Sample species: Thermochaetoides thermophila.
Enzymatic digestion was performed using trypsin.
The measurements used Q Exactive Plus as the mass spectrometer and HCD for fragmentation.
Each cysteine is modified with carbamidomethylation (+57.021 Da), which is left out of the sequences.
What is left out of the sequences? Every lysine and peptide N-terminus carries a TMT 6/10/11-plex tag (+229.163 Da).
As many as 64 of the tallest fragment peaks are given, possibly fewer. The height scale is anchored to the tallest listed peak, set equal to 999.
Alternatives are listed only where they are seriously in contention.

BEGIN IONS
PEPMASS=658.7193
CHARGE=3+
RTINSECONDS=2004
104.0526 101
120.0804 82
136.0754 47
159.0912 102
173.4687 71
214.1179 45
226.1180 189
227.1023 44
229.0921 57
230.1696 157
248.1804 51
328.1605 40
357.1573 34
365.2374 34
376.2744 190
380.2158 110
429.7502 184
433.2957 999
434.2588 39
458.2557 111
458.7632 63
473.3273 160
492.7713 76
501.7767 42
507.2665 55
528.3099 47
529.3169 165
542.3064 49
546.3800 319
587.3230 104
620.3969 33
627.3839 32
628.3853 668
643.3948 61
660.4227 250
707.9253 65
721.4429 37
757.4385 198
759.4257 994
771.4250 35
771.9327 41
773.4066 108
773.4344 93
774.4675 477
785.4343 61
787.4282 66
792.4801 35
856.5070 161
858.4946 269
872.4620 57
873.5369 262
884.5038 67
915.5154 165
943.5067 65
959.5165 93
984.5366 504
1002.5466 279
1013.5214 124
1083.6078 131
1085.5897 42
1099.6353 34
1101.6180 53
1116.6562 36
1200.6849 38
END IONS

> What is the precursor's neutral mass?
1973.136 Da, i.e. (m/z − 1.00728) × 3.

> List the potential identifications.
EVAVMVGSVVNNLGK (confidence 0.99)

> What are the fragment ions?
104.05 -> immonium M | 214.12 -> int VN | 229.09 -> int NN | 230.17 -> intact tag | 328.16 -> int VNN | 376.27 -> y1 | 433.30 -> y2 | 529.32 -> b3 | 546.38 -> y3 | 628.39 -> b4 | 643.39 -> y4-NH3 | 660.42 -> y4 | 757.44 -> y5-NH3 | 759.43 -> b5 | 774.47 -> y5 | 856.51 -> y6-NH3 | 858.49 -> b6 | 873.54 -> y6 | 915.52 -> b7 | 984.54 -> b8-H2O | 1002.55 -> b8 | 1083.61 -> b9-H2O | 1099.64 -> y9-NH3 | 1101.62 -> b9 | 1116.66 -> y9 | 1200.68 -> b10

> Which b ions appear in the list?
b3, b4, b5, b6, b7, b8, b9 and b10.

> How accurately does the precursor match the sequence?
-1.2 ppm, based on a calculated m/z of 658.7201.

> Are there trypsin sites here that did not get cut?
None were missed.

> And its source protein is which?
Conserved oligomeric Golgi complex subunit 5 (CTHT_0049930, G0SBE0, Chaetomium thermophilum), residues 443 to 457.